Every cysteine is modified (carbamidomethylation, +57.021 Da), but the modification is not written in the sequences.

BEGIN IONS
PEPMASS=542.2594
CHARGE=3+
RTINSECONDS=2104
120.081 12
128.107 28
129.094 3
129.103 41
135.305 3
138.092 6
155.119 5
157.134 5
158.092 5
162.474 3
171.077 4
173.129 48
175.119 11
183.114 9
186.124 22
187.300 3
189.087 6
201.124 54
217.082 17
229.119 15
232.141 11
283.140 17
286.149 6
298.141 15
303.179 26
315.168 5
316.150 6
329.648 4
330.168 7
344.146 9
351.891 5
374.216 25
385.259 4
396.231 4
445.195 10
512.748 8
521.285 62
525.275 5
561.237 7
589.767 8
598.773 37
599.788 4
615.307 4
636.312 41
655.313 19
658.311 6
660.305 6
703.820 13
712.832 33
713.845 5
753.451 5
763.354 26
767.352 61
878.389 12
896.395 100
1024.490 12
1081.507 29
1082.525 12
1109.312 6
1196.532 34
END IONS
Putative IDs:
1. VTDLDGKEMDFAAGR (prob. 99%)
Modifications: none
Chemical formula: C68H109N19O25S
Calculated monoisotopic mass: 1623.7563 Da
Share of listed intensity explained: 81%
Neutral mass: 1623.756 Da
Order not shown by the fragments: none
Annotation: 120.081 -> immonium F | 158.092 -> y1-NH3 | 173.129 -> a2 | 175.119 -> y1 | 183.114 -> b2-H2O | 186.124 -> int GK | 189.087 -> int TD-CO | 201.124 -> b2 | 217.082 -> int TD | 229.119 -> int DL | 232.141 -> y2 | 286.149 -> y3-NH3 | 298.141 -> b3-H2O | 303.179 -> y3 | 315.168 -> int GKE | 316.150 -> b3 | 330.168 -> int TDL | 344.146 -> int DLD | 374.216 -> y4 | 445.195 -> int TDLD | 512.748 -> y9²⁺ | 521.285 -> y5 | 589.767 -> y11-H2O²⁺ | 598.773 -> y11²⁺ | 636.312 -> y6 | 655.313 -> y12²⁺ | 703.820 -> y13-H2O²⁺ | 712.832 -> y13²⁺ | 763.354 -> y14²⁺ | 767.352 -> y7 | 878.389 -> y8-H2O | 896.395 -> y8 | 1024.490 -> y9 | 1081.507 -> y10 | 1196.532 -> y11

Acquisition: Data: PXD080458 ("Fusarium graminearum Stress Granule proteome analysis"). Sample: Fusarium graminearum. Sample conditions: extract: stress granule-enriched fraction. The protease used was trypsin. Instrument: Q Exactive.